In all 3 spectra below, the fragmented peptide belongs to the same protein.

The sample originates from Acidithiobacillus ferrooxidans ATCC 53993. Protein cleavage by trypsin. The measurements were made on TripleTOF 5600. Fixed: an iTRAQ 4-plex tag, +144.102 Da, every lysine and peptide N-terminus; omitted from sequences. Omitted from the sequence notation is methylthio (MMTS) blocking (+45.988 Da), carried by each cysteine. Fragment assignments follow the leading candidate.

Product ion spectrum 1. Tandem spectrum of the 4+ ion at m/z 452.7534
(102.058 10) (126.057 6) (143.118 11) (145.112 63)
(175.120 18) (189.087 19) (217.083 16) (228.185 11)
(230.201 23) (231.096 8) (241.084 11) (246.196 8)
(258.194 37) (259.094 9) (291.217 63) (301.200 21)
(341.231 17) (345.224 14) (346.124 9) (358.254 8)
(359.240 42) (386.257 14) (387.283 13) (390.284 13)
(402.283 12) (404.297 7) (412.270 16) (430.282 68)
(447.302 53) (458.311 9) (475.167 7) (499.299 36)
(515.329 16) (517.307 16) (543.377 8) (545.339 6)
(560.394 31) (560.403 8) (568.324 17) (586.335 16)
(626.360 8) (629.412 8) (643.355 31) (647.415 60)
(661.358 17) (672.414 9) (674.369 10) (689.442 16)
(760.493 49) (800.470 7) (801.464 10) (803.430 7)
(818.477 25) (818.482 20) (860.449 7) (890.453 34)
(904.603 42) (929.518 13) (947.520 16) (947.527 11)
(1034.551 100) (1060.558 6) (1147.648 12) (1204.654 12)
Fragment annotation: {"175.120": "y1", "189.087": "int(SE-CO)", "217.083": "int(SE)", "230.201": "a1", "231.096": "int(EE-CO)", "241.084": "int(EE-H2O)", "258.194": "b1", "259.094": "int(EE)", "341.231": "b2-H2O", "345.224": "y4++", "346.124": "int(SEE)", "359.240": "b2", "402.283": "a3", "412.270": "b3-H2O", "430.282": "b3", "475.167": "int(SEEE)", "499.299": "b4-H2O", "515.329": "int(EIK)", "517.307": "b4", "543.377": "y3-NH3", "560.403": "y3", "586.335": "b5-H2O", "643.355": "b6-H2O", "661.358": "b6", "672.414": "y4-NH3", "689.442": "y4", "800.470": "y5-H2O", "801.464": "y5-NH3", "818.482": "y5", "929.518": "y6-H2O", "947.527": "y6", "1034.551": "y7", "1147.648": "y8", "1204.654": "y9"}
First choice: ITASSGLSEEEIKR
Est. probability: 99%

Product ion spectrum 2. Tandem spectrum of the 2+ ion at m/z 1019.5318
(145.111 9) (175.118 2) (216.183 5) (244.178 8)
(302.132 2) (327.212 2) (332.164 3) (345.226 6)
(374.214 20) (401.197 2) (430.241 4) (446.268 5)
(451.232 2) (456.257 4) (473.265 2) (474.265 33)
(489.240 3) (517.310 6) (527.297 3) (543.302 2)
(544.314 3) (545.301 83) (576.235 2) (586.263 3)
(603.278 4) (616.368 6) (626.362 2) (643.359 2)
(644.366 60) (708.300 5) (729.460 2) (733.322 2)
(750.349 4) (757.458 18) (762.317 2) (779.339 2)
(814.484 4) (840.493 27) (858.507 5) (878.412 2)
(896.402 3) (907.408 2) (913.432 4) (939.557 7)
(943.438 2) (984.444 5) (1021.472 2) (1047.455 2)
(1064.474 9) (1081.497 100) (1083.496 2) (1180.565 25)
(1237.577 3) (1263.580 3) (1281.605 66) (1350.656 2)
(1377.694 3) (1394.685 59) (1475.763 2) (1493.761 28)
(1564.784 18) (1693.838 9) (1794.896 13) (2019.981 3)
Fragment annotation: {"175.118": "y1", "216.183": "a1", "244.178": "b1", "302.132": "int(TEA)", "327.212": "b2-H2O", "345.226": "b2", "374.214": "y3", "401.197": "int(TEAV)", "446.268": "a3", "456.257": "b3-H2O", "474.265": "b3", "489.240": "y4", "517.310": "a4", "527.297": "b4-H2O", "545.301": "b4", "586.263": "y5-NH3", "603.278": "y5", "626.362": "b5-H2O", "644.366": "b5", "729.460": "a6", "733.322": "y6-NH3", "750.349": "y6", "757.458": "b6", "840.493": "b7-H2O", "858.507": "b7", "896.402": "y7-NH3", "913.432": "y7", "939.557": "b8-H2O", "984.444": "y8", "1064.474": "y9-NH3", "1081.497": "y9", "1180.565": "y10", "1263.580": "y11-H2O", "1281.605": "y11", "1377.694": "y12-NH3", "1394.685": "y12", "1475.763": "y13-H2O", "1493.761": "y13", "1564.784": "y14", "1693.838": "y15", "1794.896": "y16"}
First choice: VTEAVITVPAYFNDAQR
Est. probability: 99%

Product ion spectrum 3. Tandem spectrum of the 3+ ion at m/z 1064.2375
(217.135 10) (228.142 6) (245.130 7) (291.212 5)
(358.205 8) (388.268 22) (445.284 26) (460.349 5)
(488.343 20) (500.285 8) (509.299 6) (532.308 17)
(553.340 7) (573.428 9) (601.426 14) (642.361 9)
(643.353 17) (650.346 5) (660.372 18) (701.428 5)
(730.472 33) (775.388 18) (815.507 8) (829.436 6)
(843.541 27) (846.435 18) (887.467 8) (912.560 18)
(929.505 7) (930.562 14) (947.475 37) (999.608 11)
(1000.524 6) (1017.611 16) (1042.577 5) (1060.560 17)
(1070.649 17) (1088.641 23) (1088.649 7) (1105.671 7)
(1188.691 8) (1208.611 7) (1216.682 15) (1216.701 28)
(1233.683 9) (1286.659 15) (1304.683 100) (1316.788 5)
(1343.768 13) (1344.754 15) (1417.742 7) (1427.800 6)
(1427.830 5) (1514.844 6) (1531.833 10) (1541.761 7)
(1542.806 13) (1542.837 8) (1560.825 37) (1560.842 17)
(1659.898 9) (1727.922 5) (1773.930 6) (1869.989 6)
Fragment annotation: {"291.212": "y1", "388.268": "y2", "445.284": "y3", "460.349": "a2", "488.343": "b2", "509.299": "b7++", "532.308": "y4", "573.428": "a3", "601.426": "b3", "642.361": "y5-H2O", "643.353": "y5-NH3", "660.372": "y5", "730.472": "b4", "775.388": "y6", "843.541": "b5", "846.435": "y7", "887.467": "b14++", "912.560": "b6-H2O", "930.562": "b6", "947.475": "y8", "999.608": "b7-H2O", "1017.611": "b7", "1042.577": "y9-H2O", "1060.560": "y9", "1070.649": "b8-H2O", "1088.649": "b8", "1216.701": "b9", "1286.659": "y23-H2O++", "1304.683": "y11", "1344.754": "b10", "1417.742": "y12", "1427.800": "b11-H2O", "1531.833": "y13", "1542.837": "b12-H2O", "1560.842": "b12", "1659.898": "b13", "1727.922": "y15-H2O", "1773.930": "b14", "1869.989": "b15-NH3"}
First choice: AKIELSSAQQTDVNLPFITADQSGPK
Est. probability: 99%

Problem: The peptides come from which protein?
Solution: Chaperone protein DnaK (dnaK, B5ENA3).

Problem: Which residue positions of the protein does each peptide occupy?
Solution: VTEAVITVPAYFNDAQR (135-151), AKIELSSAQQTDVNLPFITADQSGPK (269-294), ITASSGLSEEEIKR (501-514).

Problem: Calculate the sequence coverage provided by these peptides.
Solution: Residues covered: 57; residues in the protein: 634; coverage: 9%.